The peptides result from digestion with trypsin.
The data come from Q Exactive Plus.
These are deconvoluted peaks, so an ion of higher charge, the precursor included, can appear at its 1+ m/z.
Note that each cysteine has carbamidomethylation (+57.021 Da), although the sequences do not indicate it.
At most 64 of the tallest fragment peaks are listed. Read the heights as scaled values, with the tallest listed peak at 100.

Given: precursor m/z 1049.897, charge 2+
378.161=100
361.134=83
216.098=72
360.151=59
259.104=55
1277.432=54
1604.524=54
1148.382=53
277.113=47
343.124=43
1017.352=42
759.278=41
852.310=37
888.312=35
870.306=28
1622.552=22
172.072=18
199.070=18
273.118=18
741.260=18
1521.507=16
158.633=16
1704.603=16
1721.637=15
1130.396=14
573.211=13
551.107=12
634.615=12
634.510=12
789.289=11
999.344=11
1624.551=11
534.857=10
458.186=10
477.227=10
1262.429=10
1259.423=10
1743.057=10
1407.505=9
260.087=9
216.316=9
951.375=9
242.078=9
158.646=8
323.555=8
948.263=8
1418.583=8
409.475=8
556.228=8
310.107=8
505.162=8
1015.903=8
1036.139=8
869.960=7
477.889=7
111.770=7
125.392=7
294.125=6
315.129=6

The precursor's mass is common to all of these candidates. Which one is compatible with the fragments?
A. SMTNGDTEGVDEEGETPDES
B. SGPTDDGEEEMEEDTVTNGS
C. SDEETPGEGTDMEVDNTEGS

Answer: B (SGPTDDGEEEMEEDTVTNGS).

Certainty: secure
Fragment ions: 378.16 [y4] | 361.13 [y4-NH3] | 216.10 [internal TN] | 360.15 [y4-H2O] | 259.10 [y3-H2O] | 1277.43 [b12] | 1604.52 [b15-H2O] | 1148.38 [b11] | 277.11 [y3] | 1017.35 [b10] | 759.28 [b8] | 888.31 [b9] | 870.31 [b9-H2O] | 1622.55 [b15] | 172.07 [internal NG] | 273.12 [internal TNG] | 741.26 [b8-H2O] | 1521.51 [b14] | 1721.64 [b16] | 1130.40 [b11-H2O] | 573.21 [b6] | 999.34 [b10-H2O] | 1624.55 [y15-NH3] | 458.19 [b5] | 477.23 [y5] | 1259.42 [b12-H2O] | 260.09 [y3-NH3] | 951.38 [y9]